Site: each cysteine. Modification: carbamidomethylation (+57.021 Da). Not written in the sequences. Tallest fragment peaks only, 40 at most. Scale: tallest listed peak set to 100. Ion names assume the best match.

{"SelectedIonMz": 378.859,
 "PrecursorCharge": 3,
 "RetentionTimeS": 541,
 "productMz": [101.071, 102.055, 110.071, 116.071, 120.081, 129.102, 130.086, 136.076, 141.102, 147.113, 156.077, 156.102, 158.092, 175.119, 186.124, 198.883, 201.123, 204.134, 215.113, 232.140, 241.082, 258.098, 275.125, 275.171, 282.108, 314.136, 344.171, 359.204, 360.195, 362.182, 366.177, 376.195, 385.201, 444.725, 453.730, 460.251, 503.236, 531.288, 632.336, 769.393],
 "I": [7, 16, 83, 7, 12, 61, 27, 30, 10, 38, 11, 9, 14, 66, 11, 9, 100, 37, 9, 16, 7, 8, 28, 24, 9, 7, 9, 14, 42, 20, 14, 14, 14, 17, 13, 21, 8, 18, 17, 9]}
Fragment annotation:
m/z 147.113: y1
m/z 204.134: y2
m/z 275.171: y3
m/z 460.251: y5
m/z 531.288: y6
m/z 632.336: y7
m/z 769.393: y8
m/z 385.201: y8++
m/z 453.730: y9++
m/z 366.177: b3
m/z 503.236: b4
m/z 129.102: y1-H2O
m/z 130.086: y1-NH3
m/z 186.124: y2-H2O
m/z 376.195: y8-H2O++
m/z 444.725: y9-H2O++
m/z 201.123: a2
m/z 275.125: HH internal
m/z 101.071: Q immonium
m/z 110.071: H immonium
Best candidate: DIHHTAGQAGK
Posterior probability: 99%
Also possible: -
Modifications: none
Explained intensity: 63%
From protein: Suprabasin (SBSN, Q6UWP8)
Location: 425-435
Taxon: Homo sapiens

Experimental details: The sample was obtained from Homo sapiens. Sample conditions: material: saliva; clinical group: healthy; fraction: 7. Fragmentation type: HCD.